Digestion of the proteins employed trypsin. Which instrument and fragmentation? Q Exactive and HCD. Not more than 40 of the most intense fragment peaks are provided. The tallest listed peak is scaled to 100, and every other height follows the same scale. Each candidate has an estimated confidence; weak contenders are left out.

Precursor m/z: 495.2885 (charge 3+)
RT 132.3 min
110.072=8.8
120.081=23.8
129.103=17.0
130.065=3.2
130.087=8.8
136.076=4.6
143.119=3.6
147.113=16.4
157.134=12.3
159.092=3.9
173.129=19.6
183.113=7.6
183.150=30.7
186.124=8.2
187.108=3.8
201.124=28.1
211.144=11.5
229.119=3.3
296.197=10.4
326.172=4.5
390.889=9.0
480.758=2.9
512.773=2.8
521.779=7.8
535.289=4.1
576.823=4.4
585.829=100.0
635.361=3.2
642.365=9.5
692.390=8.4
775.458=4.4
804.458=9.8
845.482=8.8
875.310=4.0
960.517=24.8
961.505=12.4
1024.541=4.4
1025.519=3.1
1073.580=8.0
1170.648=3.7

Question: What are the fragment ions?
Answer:
- y1 +K, 147.113
- y7, 845.482
- y8 +D, 960.517
- y8++, 480.758
- y9 +L, 1073.580
- y10 +P, 1170.648
- y10++, 585.829
- y10+++, 390.889
- y11++ +I, 642.365
- b2 +IS, 201.124
- y1-H2O, 129.103
- y1-NH3, 130.087
- y10-H2O++, 576.823
- b2-H2O, 183.113
- b3-H2O, 296.197
- a2, 173.129
- internal-IP-CO, 183.150
- internal-IP, 211.144
- internal-LD, 229.119
- internal-PLD, 326.172

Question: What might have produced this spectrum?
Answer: ISIPLDSNLRLDK (confidence 99%)